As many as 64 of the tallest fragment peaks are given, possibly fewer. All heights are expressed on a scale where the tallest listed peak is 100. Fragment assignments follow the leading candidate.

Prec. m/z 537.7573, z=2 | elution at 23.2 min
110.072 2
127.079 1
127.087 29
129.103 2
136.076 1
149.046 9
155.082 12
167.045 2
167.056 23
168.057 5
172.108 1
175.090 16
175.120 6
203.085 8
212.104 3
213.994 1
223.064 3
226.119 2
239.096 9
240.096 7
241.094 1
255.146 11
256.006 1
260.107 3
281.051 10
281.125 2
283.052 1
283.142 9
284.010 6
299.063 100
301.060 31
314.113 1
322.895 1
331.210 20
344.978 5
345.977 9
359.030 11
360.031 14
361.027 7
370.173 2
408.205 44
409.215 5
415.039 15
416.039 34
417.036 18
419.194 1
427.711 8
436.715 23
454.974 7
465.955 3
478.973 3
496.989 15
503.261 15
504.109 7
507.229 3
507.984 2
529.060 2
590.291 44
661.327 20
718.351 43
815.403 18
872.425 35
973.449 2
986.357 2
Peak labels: y1 +R 175.120, y3 +GV 331.210, y5 +GD 503.261, y6 +S 590.291, y7 +A 661.327, y8 +G 718.351, y9 +P 815.403, y9 2+ 408.205, y10 +G 872.425, y10 2+ 436.715, b2 +AM 203.085, b3 +G 260.107, y10-H2O 2+ 427.711, a2 175.090, int(GPG) 212.104, int(PGA) 226.119, int(GPGA) 283.142, int(PGASG) 370.173
Putative IDs: {"AMGPGASGDGVR": "very high, 99%"}
Modifications: none | Precursor mass error: +7.1 ppm | Backbone bonds with an ion: 8 of 11 | Source protein: Sodium/glucose cotransporter 4 (SLC5A9, Q2M3M2) | Protein positions: 7-18 | Measured neutral mass: 1073.500 Da

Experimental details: Species: Homo sapiens. Fragment ions were generated by HCD.